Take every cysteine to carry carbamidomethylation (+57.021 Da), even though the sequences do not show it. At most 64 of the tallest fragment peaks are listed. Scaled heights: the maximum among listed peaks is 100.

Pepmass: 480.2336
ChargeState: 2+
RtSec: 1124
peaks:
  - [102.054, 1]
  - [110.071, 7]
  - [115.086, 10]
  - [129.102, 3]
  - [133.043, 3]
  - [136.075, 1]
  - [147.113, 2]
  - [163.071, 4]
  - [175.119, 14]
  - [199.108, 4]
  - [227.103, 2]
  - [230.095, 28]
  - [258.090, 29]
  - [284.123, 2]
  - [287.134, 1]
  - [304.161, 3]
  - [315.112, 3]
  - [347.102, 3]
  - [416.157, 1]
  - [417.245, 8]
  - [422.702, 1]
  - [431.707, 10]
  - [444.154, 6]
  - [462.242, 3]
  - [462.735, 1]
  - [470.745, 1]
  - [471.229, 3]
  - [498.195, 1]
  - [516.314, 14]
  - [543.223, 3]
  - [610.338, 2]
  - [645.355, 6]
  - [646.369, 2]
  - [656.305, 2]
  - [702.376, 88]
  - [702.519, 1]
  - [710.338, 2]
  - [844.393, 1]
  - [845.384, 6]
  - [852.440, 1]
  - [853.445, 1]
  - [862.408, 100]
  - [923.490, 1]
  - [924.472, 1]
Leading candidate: PCGEVLER - secure, 99%
PTMs: only the fixed ones | Chemical formula: C39H66N12O14S | Mass error: -1.6 ppm | Intensity explained: 87% | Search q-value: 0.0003 | Observed mass: 958.453 Da | Specificity: one end was not made by the enzyme | Order not fixed by the main ion series: none
Assignments: 175.119 y1 +R, 304.161 y2 +E, 417.245 y3 +L, 516.314 y4 +V, 645.355 y5 +E, 702.376 y6 +G, 862.408 y7 +C, 431.707 y7^2, 258.090 b2 +PC, 315.112 b3 +G, 444.154 b4 +E, 543.223 b5 +V, 656.305 b6 +L, 287.134 y2-17, 844.393 y7-18, 845.384 y7-17, 422.702 y7-18^2, 230.095 a2, 416.157 a4, 471.229 p-18^2, 347.102 int CGE, 102.054 E immonium, 133.043 C(cam) immonium, 646.369 y5 M+1

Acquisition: Conditions of this sample: run type: standard; material: synthetic tryptic peptide pool. Spectra were acquired by HCD fragmentation; the instrument was Orbitrap Fusion ETD. The peptides are synthetic standards.